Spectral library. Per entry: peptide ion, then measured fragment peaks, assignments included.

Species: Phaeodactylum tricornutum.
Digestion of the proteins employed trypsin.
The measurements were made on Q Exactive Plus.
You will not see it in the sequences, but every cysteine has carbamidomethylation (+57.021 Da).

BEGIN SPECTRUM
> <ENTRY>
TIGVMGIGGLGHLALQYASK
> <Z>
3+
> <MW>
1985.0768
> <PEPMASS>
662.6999
(142.12,36) (143.12,122)(internal-IG-CO) (147.11,117)(y1) (157.13,45)(internal-LA-CO) (159.09,64)
(171.11,40)(internal-IG) (173.13,50) (175.12,82) (183.15,40) (185.13,50)(internal-LA)
(187.14,1000)(a2) (197.13,37)(b2-H2O) (201.12,57) (215.14,240)(b2) (229.12,38)
(234.14,114)(y2) (242.15,45)(internal-LQ) (271.10,42) (272.16,187)(b3) (305.18,74)(y3)
(345.16,78)(internal-GVMG) (430.25,44) (468.24,76) (596.30,40)(y5) (629.34,37)(y12(2+))
(657.86,100)(y13(2+)) (709.38,47)(y6) (714.40,41)(y14(2+)) (726.40,46) (742.91,94)(y15(2+))
(780.42,99)(y7) (808.43,77)(y16(2+)) (836.43,35) (847.47,45) (886.48,73)(y18(2+))
(893.51,68)(y8) (1030.55,44) (1081.56,39) (1087.58,106)(y10) (1314.71,102)(y13)
END SPECTRUM
Certainty: confident

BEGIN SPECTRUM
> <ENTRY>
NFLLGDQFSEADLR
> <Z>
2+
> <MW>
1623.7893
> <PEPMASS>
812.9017
(227.17,70)(internal-LL) (228.13,85) (230.11,411) (234.12,444)(a2) (244.13,584)
(262.12,472)(b2) (272.16,95) (287.13,73) (288.20,424)(y2) (355.19,94)
(375.20,729)(b3) (470.30,153) (524.28,77) (583.38,122) (609.33,72)
(682.34,86)(y12(2+)) (690.34,225)(y6) (754.39,97) (785.42,106) (804.42,83)
(807.43,89) (834.46,111) (837.40,223)(y7) (848.42,75) (860.44,113)
(868.46,99) (868.97,122) (918.44,81) (925.49,88) (935.46,274)(b8)
(956.45,109) (961.49,86) (965.47,169)(y8) (974.50,92) (1034.52,119)
(1080.49,145)(y9) (1081.51,83) (1137.51,1000)(y10) (1250.60,589)(y11) (1363.69,218)(y12)
END SPECTRUM
Certainty: confident

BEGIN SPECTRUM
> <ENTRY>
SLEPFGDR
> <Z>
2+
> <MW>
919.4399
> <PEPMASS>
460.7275
(69.07,32) (70.07,320)(Imm-P) (72.08,365) (74.06,62) (84.04,100)(Imm-E-H2O)
(84.08,145) (86.10,574)(Imm-L/I) (87.06,98) (88.04,36)(Imm-D) (101.07,40)
(102.05,133)(Imm-E) (110.07,131) (120.08,373)(Imm-F) (129.10,151) (130.09,50)
(136.08,530) (143.12,99) (147.11,79) (158.09,42)(y1-NH3) (165.05,208)
(173.13,1000)(a2) (175.12,301)(y1) (181.10,42) (182.08,477) (193.10,196)
(201.12,371)(b2) (209.09,55) (217.13,61) (239.10,204) (296.15,127)(y5(2+))
(347.17,118)(y3) (440.29,70) (468.28,108) (494.23,137)(y4) (525.30,48)
(583.34,40) (591.29,445)(y5) (670.29,36) (702.32,39)(y6-H2O) (720.33,92)(y6)
END SPECTRUM
Certainty: confident

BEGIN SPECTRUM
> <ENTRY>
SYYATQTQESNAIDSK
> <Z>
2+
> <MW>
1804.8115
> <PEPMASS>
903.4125
(129.10,152)(y1-H2O) (130.09,68)(y1-NH3) (136.08,1000)(Imm-Y) (147.11,128)(y1) (207.11,114)(internal-YA-CO)
(212.10,77)(internal-TQ-H2O) (223.11,819)(a2) (230.11,169)(internal-TQ) (234.14,395)(y2) (235.11,167)(internal-YA)
(251.10,746)(b2) (318.14,109) (331.16,72)(y3-H2O) (349.17,439)(y3) (369.14,84)
(396.15,78)(b3-H2O) (414.16,560)(b3) (462.25,166)(y4) (467.19,68) (485.20,120)(b4)
(533.29,136)(y5) (568.24,138)(b5-H2O) (631.26,75) (647.33,163)(y6) (652.30,68)
(734.36,338)(y7) (735.36,88) (863.41,234)(y8) (885.43,77) (974.45,157)
(991.47,207)(y9) (992.46,77) (1092.51,489)(y10) (1202.55,86) (1203.55,187)(y11-NH3)
(1204.53,71) (1220.57,167)(y11) (1303.59,68) (1321.62,327)(y12) (1392.65,188)(y13)
END SPECTRUM
Certainty: confident